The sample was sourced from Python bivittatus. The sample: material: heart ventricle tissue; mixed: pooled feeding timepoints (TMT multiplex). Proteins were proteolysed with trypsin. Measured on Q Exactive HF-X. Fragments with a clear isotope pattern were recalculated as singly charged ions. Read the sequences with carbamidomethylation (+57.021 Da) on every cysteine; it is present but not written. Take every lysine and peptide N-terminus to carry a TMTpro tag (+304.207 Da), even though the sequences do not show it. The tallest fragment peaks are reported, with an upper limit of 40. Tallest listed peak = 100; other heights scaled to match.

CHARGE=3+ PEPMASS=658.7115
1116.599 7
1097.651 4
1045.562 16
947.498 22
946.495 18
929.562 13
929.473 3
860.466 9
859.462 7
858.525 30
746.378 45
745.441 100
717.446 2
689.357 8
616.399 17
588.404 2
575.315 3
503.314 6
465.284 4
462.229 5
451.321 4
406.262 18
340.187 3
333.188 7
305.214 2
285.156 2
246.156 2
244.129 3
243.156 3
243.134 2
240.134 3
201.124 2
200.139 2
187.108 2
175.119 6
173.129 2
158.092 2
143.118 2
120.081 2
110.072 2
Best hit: TPLELAVSLGNLESAR
Probability: 0.99
Could also be: none found
Modifications: only the fixed ones
Bond coverage: 15 of 15
Source protein: Ankyrin repeat domain-containing protein 13D (ANKRD13D, A0A9F3QTE8)
Species: Python bivittatus
Measured neutral mass: 1973.113 Da
Order taken from the database: none
What each peak is:
158.09	y1-NH3
173.13	SL-CO internal
175.12	y1
187.11	VS internal
201.12	SL internal
243.13	LE internal
246.16	y2
285.16	LGN internal
305.21	whole tag
333.19	y3
340.19	PLE internal
406.26	b1
462.23	y4
503.31	b2
575.32	y5
588.40	a3
616.40	b3
689.36	y6
717.45	a4
745.44	b4
746.38	y7
858.53	b5
859.46	y8
929.47	y9-NH3
929.56	b6
946.50	y9
1045.56	y10
1097.65	b8-H2O
1116.60	y11